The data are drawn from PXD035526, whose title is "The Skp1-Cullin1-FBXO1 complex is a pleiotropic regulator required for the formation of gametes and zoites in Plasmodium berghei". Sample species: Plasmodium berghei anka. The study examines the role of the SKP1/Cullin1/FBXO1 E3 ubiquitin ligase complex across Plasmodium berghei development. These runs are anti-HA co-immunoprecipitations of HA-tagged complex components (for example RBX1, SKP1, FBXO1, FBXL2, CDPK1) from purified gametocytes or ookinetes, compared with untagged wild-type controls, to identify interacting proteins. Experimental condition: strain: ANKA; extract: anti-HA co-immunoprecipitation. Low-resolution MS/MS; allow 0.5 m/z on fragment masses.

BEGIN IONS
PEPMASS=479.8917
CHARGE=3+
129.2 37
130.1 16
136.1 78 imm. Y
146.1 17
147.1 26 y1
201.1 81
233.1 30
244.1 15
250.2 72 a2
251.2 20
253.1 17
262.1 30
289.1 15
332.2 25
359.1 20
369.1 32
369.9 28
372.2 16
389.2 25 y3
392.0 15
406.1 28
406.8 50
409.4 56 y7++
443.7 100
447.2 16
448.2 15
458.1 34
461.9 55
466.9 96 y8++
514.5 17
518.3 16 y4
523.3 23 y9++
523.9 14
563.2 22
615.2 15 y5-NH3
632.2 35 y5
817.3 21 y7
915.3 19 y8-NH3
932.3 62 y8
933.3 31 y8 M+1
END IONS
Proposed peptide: NYDLN(deam)GQNENKK
Chance of being right: 98%
Modifications: deamidation on N5
Precursor mass error: +0.1 ppm
Neutral mass: 1436.653 Da